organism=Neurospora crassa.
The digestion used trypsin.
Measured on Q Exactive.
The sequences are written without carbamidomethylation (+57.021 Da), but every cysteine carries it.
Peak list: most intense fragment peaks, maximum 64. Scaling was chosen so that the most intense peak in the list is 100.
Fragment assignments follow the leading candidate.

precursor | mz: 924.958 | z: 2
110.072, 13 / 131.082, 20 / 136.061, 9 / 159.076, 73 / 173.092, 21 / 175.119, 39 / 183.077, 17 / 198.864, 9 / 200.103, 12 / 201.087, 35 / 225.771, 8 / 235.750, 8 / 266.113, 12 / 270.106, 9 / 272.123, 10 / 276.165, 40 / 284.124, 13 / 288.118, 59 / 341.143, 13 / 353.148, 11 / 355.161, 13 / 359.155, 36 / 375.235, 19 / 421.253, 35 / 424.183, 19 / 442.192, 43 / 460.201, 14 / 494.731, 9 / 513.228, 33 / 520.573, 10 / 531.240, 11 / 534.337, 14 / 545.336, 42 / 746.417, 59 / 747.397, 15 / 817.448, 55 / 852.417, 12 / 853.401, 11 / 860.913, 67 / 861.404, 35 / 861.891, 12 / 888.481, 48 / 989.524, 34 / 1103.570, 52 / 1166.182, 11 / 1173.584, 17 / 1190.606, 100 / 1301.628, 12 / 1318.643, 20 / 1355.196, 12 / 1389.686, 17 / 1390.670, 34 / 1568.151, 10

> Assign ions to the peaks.
175.119 -> y1; 276.165 -> y2; 375.235 -> y3; 545.336 -> y5; 746.417 -> y7; 817.448 -> y8; 888.481 -> y9; 989.524 -> y10; 1103.570 -> y11; 1190.606 -> y12; 1318.643 -> y13; 1389.686 -> y14; 159.076 -> b2; 288.118 -> b3; 359.155 -> b4; 460.201 -> b5; 531.240 -> b6; 1173.584 -> y12-NH3; 1301.628 -> y13-NH3; 270.106 -> b3-H2O; 341.143 -> b4-H2O; 442.192 -> b5-H2O; 513.228 -> b6-H2O; 131.082 -> a2; 173.092 -> int(AT); 183.077 -> int(AE-H2O); 200.103 -> int(AQ); 201.087 -> int(AE); 272.123 -> int(AEA)

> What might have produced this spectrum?
SAEATAQSNTAASNGLVTR (99%)

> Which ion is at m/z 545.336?
mz=545.336; ion=y5; description=the last 5 residues (GLVTR), charge 1+

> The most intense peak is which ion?
At m/z 1190.606: y12, corresponding to the last 12 residues (SNTAASNGLVTR), charge 1+.

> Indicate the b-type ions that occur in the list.
b2, b3, b4, b5 and b6.

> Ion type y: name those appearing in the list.
y1, y2, y3, y5, y7, y8, y9, y10, y11, y12, y13 and y14.